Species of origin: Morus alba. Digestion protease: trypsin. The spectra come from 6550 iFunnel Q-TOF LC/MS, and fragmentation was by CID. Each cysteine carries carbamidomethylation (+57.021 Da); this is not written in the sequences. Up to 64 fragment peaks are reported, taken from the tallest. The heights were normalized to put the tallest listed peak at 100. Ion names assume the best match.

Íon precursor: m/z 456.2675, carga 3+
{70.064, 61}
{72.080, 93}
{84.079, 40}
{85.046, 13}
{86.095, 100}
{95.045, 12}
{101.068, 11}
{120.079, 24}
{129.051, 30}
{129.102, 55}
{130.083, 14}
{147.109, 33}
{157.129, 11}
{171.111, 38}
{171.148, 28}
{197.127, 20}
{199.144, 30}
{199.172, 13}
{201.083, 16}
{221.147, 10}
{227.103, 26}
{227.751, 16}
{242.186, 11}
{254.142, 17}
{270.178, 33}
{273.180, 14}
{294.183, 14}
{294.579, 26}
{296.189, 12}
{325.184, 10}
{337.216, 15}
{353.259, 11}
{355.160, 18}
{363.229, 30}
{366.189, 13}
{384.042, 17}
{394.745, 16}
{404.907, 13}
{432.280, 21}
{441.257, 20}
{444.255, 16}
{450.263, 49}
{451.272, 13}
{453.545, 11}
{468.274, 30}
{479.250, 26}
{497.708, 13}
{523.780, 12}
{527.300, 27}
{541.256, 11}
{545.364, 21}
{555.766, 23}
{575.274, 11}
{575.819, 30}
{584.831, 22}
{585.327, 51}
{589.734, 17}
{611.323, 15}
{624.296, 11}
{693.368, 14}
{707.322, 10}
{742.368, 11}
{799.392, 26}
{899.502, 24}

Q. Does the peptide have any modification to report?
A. Modifications to report: none.

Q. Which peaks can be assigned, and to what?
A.
ion	m/z
y4	432.280
y5	545.364
y6^2+	337.216
y8^2+	450.263
y11^2+	584.831
b2	199.144
b3	270.178
b5	468.274
y1-18	129.102
y8-18^2+	441.257
y11-18^2+	575.819
a2	171.148
a3	242.186
internal PEQ	355.160
imm P	70.064
imm V	72.080
imm L/I	86.095

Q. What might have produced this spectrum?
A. VVAPTPEQITAIK - almost certain, 99%

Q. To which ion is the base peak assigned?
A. mz=86.095; ion=imm L/I; description=the immonium ion of leucine or isoleucine

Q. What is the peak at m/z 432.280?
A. m/z 432.280 is identified as y4, representing the last 4 residues (TAIK), charge 1+.